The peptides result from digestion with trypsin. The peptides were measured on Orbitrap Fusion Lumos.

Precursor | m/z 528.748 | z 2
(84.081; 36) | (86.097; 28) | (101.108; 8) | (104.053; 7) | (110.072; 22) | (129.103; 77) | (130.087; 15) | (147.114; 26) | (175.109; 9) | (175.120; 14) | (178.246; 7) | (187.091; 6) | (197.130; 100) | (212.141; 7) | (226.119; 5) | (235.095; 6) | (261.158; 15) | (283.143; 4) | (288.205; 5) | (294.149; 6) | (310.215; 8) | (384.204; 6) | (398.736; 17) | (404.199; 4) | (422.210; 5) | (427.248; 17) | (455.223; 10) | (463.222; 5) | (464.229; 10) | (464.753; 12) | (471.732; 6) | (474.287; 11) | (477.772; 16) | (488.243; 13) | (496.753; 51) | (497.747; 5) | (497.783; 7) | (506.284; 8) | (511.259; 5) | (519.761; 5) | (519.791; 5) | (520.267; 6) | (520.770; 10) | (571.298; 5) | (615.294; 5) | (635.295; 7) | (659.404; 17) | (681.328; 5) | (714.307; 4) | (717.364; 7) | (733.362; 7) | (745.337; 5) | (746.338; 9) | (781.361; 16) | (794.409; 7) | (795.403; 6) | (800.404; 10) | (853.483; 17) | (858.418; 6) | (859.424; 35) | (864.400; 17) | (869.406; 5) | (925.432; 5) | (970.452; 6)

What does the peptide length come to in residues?
Residues: 8.

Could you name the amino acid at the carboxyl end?
That is lysine (K).

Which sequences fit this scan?
KM(+15.99)MIDQM(+15.99)K
How sure: very likely
Alternative assignments: KMM(+15.99)IDQM(+15.99)K - long shot
Too few site-determining ions to place the modification firmly.

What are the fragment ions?
84.08 imm. K-NH3, 86.10 imm. L/I, 101.11 a1+, 104.05 imm. M, 129.10 y1-H2O+, 130.09 y1-NH3+, 147.11 y1+, 212.14 b2-CH4SO+, 294.15 y2+, 404.20 y3-H2O+, 422.21 y3+, 496.75 parent-CH4SO++, 520.27 b4+, 571.30 b5-CH4SO+, 635.30 b5+, 717.36 y6-CH4SO+, 745.34 b6-H2O+, 781.36 y6+, 864.40 y7-CH4SO+